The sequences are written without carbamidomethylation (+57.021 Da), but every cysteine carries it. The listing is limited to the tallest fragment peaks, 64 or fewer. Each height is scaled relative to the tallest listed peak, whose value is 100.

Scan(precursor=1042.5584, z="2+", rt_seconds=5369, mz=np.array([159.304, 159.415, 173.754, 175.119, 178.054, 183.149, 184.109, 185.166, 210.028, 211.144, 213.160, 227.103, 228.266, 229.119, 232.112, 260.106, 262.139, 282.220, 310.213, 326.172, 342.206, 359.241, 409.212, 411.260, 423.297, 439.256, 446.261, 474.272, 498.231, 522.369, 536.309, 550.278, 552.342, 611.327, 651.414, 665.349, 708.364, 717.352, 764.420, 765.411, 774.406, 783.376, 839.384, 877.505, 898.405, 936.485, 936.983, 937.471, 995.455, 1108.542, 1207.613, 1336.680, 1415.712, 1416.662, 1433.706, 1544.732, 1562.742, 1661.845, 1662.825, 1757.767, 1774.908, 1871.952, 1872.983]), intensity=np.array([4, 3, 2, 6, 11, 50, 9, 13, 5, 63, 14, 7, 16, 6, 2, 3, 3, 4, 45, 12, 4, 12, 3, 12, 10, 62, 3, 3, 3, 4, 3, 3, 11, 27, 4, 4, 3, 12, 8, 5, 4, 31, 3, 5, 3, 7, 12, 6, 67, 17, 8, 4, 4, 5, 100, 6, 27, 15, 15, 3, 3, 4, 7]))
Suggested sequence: IVPIVEPEVIPDGDHDLAR
Est. probability: 0.99
Mods: none
Calculated mass: 2083.0950 Da
Precursor mass error: +3.5 ppm
Matched intensity: 79%
Cleavages seen: 14 of 18
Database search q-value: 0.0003
Measured neutral mass: 2083.102 Da
Residues the ladder does not order: I1-V2, P7-E8, G13-D14, L17-A18
Peak assignments: 175.119 [y1], 183.149 [internal-PI-CO], 185.166 [a2], 211.144 [internal-PI], 213.160 [b2], 227.103 [internal-EP], 229.119 [internal-VE], 282.220 [a3], 310.213 [b3], 326.172 [internal-VEP], 342.206 [internal-IVE], 359.241 [y3], 423.297 [b4], 439.256 [internal-PIVE], 474.272 [y4], 498.231 [y9++], 522.369 [b5], 536.309 [internal-PIVEP], 611.327 [y5], 651.414 [b6], 665.349 [internal-PIVEPE], 717.352 [y13++], 783.376 [y7], 877.505 [b8], 898.405 [y8], 936.485 [y17++], 936.983 [y17++ M+1], 995.455 [y9], 1108.542 [y10], 1207.613 [y11], 1433.706 [y13], 1544.732 [y14-H2O], 1562.742 [y14], 1774.908 [y16], 1871.952 [y17]

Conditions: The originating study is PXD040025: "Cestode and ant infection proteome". The sample originates from Temnothorax nylanderi. Haemolymph in ammonium bicarbonate, reduced (DTT), alkylated (iodoacetamide), LysC/trypsin digested, C18 StageTip; nanoLC 50 cm C18, 90 min gradient, Orbitrap Exploris 480 Top20 DDA with HCD. Enzyme used for proteolysis: trypsin. Fragmentation technique: HCD.